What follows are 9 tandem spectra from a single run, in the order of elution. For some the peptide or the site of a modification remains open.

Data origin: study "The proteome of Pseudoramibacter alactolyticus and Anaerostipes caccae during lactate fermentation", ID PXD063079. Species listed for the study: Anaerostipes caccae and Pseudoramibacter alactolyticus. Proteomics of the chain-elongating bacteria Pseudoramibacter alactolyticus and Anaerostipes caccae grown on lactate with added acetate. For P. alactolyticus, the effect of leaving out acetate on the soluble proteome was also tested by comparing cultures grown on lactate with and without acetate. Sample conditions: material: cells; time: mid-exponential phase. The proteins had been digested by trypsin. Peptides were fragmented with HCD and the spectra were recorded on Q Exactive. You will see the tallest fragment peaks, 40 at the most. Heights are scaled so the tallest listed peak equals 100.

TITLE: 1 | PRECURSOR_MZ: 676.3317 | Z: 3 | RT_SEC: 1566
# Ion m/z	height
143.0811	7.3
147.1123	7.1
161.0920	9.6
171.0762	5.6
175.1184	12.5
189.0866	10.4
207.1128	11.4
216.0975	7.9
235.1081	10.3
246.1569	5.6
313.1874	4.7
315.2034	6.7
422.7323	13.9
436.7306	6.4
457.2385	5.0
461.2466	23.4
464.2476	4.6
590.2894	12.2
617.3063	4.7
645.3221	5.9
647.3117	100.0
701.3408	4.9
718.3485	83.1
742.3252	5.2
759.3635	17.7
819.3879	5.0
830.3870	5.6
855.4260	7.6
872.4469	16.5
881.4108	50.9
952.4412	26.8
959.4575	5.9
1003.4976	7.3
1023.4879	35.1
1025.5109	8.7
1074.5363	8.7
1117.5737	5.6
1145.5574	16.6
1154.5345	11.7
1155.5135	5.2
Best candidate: GTKTEQNLMAAYAGESQAR selected as M+1
Assignment confidence: very strong, 99%
Modifications: none | Precursor neutral mass: 2025.973 Da (M+1 peak) | Stretches of unproven order: G1-Q6, S16-Q17
Peak assignments: 143.08 [internal-AA] | 175.12 [y1] | 207.11 [internal-AY-CO] | 216.10 [internal-SQ] | 235.11 [internal-AY] | 246.16 [y2] | 436.73 [b8²⁺] | 461.25 [y4] | 590.29 [y5] | 645.32 [b6] | 647.31 [y6] | 718.35 [y7] | 759.36 [b7] | 855.43 [b8-NH3] | 872.45 [b8] | 881.41 [y8] | 952.44 [y9] | 1003.50 [b9] | 1023.49 [y10] | 1074.54 [b10] | 1117.57 [a11] | 1145.56 [b11] | 1154.53 [y11]

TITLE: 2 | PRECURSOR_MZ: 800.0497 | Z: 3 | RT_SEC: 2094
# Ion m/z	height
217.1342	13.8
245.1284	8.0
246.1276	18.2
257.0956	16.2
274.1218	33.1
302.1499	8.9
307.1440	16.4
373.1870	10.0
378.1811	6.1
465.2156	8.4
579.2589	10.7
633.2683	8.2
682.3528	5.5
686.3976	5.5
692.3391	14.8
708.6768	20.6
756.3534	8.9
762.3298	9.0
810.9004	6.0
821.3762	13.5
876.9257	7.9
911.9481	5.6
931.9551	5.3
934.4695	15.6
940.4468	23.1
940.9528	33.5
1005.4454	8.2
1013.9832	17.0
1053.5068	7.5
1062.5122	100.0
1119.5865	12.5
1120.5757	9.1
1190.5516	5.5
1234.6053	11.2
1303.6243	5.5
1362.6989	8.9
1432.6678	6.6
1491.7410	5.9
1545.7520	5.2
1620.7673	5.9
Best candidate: IC[Carbamidomethyl]PFGAMEEKDGKLEINSAC[Carbamidomethyl]K selected as M+1
Assignment confidence: very strong, 99%
Modifications: carbamidomethylation on C2 and carbamidomethylation on C20 | Precursor neutral mass: 2397.127 Da (M+1 peak) | Stretches of unproven order: I1-C2, A6-M7, G12-K13, C20-K21
Peak assignments: 217.13 [internal-PF-CO] | 245.13 [internal-PF] | 246.13 [a2] | 274.12 [b2] | 302.15 [internal-PFG] | 307.14 [y2] | 373.19 [internal-PFGA] | 378.18 [y3] | 465.22 [y4] | 579.26 [y5] | 633.27 [internal-PFGAME] | 692.34 [y6] | 708.68 [y19³⁺] | 810.90 [y14²⁺] | 821.38 [y7] | 911.95 [y16²⁺] | 934.47 [y8] | 940.45 [y17²⁺] | 940.95 [y17²⁺ 13C] | 1013.98 [y18²⁺] | 1053.51 [y19-H2O²⁺] | 1062.51 [y19²⁺] | 1119.59 [y10] | 1234.61 [y11] | 1362.70 [y12] | 1491.74 [y13] | 1620.77 [y14]

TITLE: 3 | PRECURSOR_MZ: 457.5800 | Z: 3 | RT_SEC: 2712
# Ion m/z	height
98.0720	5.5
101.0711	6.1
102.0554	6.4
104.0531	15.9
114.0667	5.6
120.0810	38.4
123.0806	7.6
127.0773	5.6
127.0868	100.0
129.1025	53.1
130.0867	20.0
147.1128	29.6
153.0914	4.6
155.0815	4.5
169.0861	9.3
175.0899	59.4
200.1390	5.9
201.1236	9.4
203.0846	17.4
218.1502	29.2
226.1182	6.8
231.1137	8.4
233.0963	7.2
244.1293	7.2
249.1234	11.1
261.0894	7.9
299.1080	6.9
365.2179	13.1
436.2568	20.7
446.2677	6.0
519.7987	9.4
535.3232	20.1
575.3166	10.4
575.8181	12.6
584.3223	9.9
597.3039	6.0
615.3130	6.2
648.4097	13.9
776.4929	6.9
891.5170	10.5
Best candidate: AMEFDKLVAFAK selected as M+1
Assignment confidence: very strong, 99%
Modifications: none | Precursor neutral mass: 1369.718 Da (M+1 peak) | Stretches of unproven order: A1-M2
Peak assignments: 102.06 [imm E] | 104.05 [imm M] | 120.08 [imm F] | 129.10 [y1-H2O] | 130.09 [y1-NH3] | 147.11 [y1] | 175.09 [a2] | 200.14 [y2-H2O] | 201.12 [y2-NH3] | 203.08 [b2] | 218.15 [y2] | 233.10 [internal-ME-CO] | 244.13 [internal-DK] | 261.09 [internal-ME] | 365.22 [y3] | 436.26 [y4] | 446.27 [y8²⁺] | 519.80 [y9²⁺] | 535.32 [y5] | 575.32 [y10-H2O²⁺] | 575.82 [y10-NH3²⁺] | 584.32 [y10²⁺] | 648.41 [y6] | 776.49 [y7] | 891.52 [y8]

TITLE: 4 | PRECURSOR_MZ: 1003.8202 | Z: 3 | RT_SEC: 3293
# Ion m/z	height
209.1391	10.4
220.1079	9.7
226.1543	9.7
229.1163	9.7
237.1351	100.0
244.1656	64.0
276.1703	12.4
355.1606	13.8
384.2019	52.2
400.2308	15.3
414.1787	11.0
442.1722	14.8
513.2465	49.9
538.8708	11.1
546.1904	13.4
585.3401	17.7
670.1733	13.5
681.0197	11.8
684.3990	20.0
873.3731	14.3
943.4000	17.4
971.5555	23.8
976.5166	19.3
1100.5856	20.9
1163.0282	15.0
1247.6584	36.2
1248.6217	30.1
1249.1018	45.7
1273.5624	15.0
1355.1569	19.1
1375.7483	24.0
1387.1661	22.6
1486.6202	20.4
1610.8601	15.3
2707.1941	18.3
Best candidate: VHFEPM[Oxidation]DAN[Deamidated]GEELFKFESTVVGGNIPK selected as M+1
Assignment confidence: strong, 90%
Modifications: oxidation on M6 and deamidation on N9 | Precursor neutral mass: 3008.439 Da (M+1 peak) | Stretches of unproven order: V1-H2, P5-A8, N9-L13, S18-V20, G22-I25, P26-K27
Peak assignments: 209.14 [a2] | 226.15 [y2-H2O] | 237.14 [b2] | 244.17 [y2] | 276.17 [internal-FK] | 384.20 [b3] | 414.18 [internal-HFE] | 513.25 [b4] | 546.19 [internal-PM[Oxidation]DAN[Deamidated]] | 585.34 [y6] | 684.40 [y7] | 943.40 [b8] | 971.56 [y10] | 1100.59 [y11] | 1163.03 [b20²⁺] | 1247.66 [y12] | 1248.62 [y23²⁺] | 1375.75 [y13] | 1486.62 [b13]

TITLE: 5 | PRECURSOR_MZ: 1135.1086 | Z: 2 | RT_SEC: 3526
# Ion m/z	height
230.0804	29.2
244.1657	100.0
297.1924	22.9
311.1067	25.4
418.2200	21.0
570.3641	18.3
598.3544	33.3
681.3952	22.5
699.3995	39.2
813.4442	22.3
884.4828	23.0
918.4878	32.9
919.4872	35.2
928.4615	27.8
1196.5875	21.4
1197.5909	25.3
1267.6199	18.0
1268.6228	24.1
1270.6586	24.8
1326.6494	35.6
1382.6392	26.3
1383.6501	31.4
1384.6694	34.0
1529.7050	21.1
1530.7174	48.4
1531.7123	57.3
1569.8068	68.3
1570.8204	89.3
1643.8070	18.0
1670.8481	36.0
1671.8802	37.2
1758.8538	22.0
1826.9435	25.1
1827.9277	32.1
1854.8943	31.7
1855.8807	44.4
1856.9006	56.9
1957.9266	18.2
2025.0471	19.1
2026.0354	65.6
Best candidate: AKELGVTPMATWVAGALGGVDPK selected as M+1
Assignment confidence: strong, 90%
Modifications: none | Precursor neutral mass: 2268.203 Da (M+1 peak) | Stretches of unproven order: A1-L4, G5-V6, P8-V13, G15-D21, P22-K23
Peak assignments: 244.17 [y2] | 598.35 [b6] | 681.40 [b7-H2O] | 699.40 [b7] | 813.44 [y9] | 884.48 [y10] | 1268.62 [b12-NH3] | 1569.81 [y16] | 1570.82 [y16 13C] | 1670.85 [y17] | 1826.94 [y19] | 2025.05 [b21] | 2026.04 [b21 13C]

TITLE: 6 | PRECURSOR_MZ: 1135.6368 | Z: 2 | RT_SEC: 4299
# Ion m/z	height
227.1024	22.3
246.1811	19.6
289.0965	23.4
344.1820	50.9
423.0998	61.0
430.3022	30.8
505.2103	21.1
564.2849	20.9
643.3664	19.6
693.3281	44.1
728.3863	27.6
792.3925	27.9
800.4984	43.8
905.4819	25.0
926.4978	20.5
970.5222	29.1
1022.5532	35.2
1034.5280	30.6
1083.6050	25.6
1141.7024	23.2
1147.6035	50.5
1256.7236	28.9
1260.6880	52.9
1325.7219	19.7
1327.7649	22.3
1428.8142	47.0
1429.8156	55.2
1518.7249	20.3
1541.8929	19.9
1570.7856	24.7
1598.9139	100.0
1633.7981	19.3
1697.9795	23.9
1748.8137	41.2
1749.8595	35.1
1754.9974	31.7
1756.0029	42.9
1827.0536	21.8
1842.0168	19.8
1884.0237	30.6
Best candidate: LLC[Carbamidomethyl]GAGVGITADILDRVDALVK selected as M+1
Assignment confidence: very strong, 99%
Modifications: carbamidomethylation on C3 | Precursor neutral mass: 2269.259 Da (M+1 peak) | Stretches of unproven order: L1-A5, I13-D15, R16-D18, A19-L20, V21-K22
Peak assignments: 246.18 [y2] | 289.10 [internal-C[Carbamidomethyl]GA] | 430.30 [y4] | 728.39 [b8] | 800.50 [y7] | 1141.70 [y10] | 1256.72 [y11] | 1327.76 [y12] | 1428.81 [y13] | 1429.82 [y13 13C] | 1541.89 [y14] | 1598.91 [y15] | 1697.98 [y16] | 1755.00 [y17] | 1756.00 [y17 13C]

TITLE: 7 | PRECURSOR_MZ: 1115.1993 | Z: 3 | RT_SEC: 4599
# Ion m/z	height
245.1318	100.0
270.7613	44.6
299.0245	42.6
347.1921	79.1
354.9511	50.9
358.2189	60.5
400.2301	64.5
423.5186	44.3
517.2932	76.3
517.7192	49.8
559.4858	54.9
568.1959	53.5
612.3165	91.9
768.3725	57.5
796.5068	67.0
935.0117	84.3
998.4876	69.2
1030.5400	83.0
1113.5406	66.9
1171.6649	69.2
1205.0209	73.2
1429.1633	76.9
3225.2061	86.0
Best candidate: MLLEEETEC[Carbamidomethyl]FAFLAGHESFAAAEGAIGIAEK selected as M+2
Assignment confidence: weak, 60%
Precursor neutral mass: 3342.576 Da (M+2 peak)
Peak assignments: 245.13 [b2] | 347.19 [y3] | 358.22 [b3] | 517.29 [y5] | 1030.54 [y21²⁺]

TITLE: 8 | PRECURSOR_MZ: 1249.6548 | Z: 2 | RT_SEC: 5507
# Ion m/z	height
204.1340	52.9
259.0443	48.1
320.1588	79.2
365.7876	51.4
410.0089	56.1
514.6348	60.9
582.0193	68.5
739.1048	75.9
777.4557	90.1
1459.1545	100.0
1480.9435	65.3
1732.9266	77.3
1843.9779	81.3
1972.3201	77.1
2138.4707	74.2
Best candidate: GVYVFAQQVDNELSGIAFELLGK selected as M+1
Assignment confidence: weak, 60%
Precursor neutral mass: 2497.295 Da (M+1 peak)
Peak assignments: 204.13 [y2] | 320.16 [b3] | 777.46 [y7] | 1732.93 [y16] | 1843.98 [y17-NH3]

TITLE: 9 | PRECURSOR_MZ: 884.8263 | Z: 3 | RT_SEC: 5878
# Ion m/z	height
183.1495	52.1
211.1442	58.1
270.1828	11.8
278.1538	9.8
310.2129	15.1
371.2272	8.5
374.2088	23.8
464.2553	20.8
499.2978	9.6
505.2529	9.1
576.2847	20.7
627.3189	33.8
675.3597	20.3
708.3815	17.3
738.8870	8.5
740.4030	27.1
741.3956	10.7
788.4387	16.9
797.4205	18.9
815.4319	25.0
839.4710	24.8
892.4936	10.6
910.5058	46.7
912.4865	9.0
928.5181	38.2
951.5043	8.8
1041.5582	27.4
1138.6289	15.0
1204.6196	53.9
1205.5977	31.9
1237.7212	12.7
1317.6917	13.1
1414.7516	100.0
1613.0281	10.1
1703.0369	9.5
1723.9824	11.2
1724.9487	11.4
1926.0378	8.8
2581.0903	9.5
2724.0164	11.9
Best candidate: GLVTQASSAIPIVPLYMAVLYSVMK selected as M+1
Assignment confidence: very strong, 99%
Modifications: none | Precursor neutral mass: 2651.457 Da (M+1 peak) | Stretches of unproven order: G1-V3, Q5-A9, P11-I12, S22-V23, M24-K25
Peak assignments: 183.15 [internal-IP-CO] | 211.14 [internal-IP] | 270.18 [b3] | 278.15 [y2] | 310.21 [internal-PIV] | 371.23 [b4] | 374.21 [internal-PLY] | 464.26 [y4] | 505.25 [internal-PLYM] | 576.28 [internal-PLYMA] | 627.32 [y5] | 675.36 [internal-PLYMAV] | 740.40 [y6] | 797.42 [b9-H2O] | 815.43 [b9] | 839.47 [y7] | 892.49 [y8-H2O] | 910.51 [y8] | 928.52 [b10] | 1041.56 [y9] | 1138.63 [b12] | 1204.62 [y10] | 1237.72 [b13] | 1317.69 [y11] | 1414.75 [y12] | 1723.98 [y15] | 1724.95 [b17-NH3]